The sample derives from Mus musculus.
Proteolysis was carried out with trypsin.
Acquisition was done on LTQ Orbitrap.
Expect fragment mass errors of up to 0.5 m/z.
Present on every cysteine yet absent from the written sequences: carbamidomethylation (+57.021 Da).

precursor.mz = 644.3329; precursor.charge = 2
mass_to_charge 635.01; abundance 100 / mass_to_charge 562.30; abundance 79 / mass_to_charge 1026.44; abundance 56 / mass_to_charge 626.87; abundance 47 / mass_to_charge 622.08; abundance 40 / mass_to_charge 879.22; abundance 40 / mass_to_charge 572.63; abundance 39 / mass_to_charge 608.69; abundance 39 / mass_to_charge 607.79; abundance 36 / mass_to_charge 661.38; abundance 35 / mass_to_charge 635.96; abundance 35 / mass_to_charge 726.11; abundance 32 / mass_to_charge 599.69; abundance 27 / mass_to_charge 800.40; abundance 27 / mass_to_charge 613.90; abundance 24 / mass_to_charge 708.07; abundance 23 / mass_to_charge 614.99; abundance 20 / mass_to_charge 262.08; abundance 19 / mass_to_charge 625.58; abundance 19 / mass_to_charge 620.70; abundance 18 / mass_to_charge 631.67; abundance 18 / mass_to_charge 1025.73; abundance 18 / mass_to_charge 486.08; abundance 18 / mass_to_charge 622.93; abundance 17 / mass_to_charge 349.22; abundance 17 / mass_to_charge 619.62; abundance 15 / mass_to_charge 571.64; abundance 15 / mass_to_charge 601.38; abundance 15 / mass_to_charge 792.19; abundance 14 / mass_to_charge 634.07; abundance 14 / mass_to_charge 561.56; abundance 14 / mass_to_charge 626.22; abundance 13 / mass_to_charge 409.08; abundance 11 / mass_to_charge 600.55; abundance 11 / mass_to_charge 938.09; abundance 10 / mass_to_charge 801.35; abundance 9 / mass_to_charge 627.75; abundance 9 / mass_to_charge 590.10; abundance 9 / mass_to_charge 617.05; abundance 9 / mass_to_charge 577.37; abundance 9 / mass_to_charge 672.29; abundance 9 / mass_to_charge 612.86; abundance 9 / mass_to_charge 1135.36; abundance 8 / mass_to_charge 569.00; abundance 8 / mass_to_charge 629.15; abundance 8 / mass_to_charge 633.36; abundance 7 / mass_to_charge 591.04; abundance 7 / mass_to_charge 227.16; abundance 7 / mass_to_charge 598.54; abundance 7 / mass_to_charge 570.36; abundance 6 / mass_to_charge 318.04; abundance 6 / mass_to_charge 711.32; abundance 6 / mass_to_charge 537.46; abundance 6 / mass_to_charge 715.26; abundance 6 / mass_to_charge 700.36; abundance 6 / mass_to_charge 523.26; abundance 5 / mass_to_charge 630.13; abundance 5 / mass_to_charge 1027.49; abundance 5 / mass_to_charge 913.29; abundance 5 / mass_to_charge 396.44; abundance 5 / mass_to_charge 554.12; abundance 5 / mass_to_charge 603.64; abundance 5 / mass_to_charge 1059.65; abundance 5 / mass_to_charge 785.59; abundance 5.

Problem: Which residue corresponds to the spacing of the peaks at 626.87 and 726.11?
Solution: gap=99.24; residue=valine (V); residue mass=99.07

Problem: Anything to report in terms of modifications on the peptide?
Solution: Yes, report a heavy SILAC label on K11.

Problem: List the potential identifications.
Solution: TCFSMVPALQK[Label:13C(6)]
Posterior probability: 0.99
Next best: none in contention

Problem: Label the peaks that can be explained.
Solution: 262.08 -> b2, 409.08 -> b3, 562.30 -> y5, 626.87 -> b5, 627.75 -> b5 isotope, 635.01 -> precursor-18^2, 661.38 -> y6, 708.07 -> b6-18, 726.11 -> b6, 792.19 -> y7, 879.22 -> y8, 1026.44 -> y9, 1027.49 -> y9 isotope, 1135.36 -> b10